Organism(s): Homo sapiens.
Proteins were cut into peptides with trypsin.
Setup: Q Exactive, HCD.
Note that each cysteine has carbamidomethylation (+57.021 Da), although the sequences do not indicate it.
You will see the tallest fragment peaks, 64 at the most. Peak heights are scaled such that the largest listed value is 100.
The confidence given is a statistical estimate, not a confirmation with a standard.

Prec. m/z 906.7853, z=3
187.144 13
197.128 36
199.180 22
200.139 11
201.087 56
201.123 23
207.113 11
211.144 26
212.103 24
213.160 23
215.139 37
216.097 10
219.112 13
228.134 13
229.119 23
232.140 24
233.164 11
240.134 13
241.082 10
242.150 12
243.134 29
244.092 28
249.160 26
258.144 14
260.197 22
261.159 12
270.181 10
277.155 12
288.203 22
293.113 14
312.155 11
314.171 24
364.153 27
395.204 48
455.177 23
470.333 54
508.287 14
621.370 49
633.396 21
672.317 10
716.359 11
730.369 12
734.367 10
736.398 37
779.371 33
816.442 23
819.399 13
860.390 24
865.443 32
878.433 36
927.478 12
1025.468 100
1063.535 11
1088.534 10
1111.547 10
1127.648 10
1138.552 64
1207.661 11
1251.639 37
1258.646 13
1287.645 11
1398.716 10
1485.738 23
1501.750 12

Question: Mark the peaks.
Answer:
232.140,y2
240.134,b2-H2O
258.144,b2
364.153,internal ESF
395.204,y3
508.287,y4
621.370,y5
716.359,b6-H2O
734.367,b6
736.398,y6
865.443,y7
1025.468,y8
1138.552,y9
1251.639,y10
1398.716,y11
1485.738,y12

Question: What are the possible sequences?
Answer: {"EKESFIIEEQSFLLCEDLLYGR": "99%"}

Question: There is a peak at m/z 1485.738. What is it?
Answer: At m/z 1485.738 the ion is y12, which denotes the last 12 residues (SFLLCEDLLYGR), charge 1+.

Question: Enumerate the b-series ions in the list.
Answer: b2 and b6.

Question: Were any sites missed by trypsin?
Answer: 1, located after K2.

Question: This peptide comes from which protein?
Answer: M-phase phosphoprotein 6 (MPHOSPH6, Q99547), residues 53 to 74.